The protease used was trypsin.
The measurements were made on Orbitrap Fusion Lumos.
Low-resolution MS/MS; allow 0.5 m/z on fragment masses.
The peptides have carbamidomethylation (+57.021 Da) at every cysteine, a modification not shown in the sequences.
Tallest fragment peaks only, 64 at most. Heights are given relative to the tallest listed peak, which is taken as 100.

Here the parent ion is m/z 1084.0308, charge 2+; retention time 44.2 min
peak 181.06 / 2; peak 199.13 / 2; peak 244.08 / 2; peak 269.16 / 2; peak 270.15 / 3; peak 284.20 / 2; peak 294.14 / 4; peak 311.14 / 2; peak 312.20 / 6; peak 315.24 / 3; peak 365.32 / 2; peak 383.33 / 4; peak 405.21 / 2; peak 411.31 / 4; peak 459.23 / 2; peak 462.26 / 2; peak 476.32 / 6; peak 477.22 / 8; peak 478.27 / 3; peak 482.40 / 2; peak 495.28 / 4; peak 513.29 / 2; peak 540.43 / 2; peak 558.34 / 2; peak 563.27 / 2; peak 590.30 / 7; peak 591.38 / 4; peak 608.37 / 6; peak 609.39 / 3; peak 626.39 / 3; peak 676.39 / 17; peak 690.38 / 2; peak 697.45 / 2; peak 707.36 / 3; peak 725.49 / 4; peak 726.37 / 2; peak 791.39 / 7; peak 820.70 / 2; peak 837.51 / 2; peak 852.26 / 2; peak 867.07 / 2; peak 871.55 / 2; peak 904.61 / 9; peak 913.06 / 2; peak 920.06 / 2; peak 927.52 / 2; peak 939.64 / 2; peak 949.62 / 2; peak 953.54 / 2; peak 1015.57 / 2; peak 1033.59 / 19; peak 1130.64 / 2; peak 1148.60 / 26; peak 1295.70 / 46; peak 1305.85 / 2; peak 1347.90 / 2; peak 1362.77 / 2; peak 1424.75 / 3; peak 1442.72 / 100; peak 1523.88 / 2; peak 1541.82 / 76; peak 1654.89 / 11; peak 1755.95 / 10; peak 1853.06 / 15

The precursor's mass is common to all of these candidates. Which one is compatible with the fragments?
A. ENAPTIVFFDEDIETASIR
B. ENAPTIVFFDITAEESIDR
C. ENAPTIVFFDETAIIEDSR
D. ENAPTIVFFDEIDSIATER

D, namely ENAPTIVFFDEIDSIATER. Matching b and y ions: 15 for A, 14 for B, 14 for C and 18 for D.

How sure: 0.99
Interpreted peaks:
b2: 244.08
b3: 315.24
y3: 405.21
y4: 476.32
b5-H2O: 495.28
b5: 513.29
b6-H2O: 608.37
b6: 626.39
y6: 676.39
b7-H2O: 707.36
b7: 725.49
b7 13C: 726.37
y7: 791.39
y8: 904.61
y9-H2O: 1015.57
y9: 1033.59
y10-H2O: 1130.64
y10: 1148.60
y11: 1295.70
y12-H2O: 1424.75
y12: 1442.72
y13-H2O: 1523.88
y13: 1541.82
y14: 1654.89
y15: 1755.95
y16: 1853.06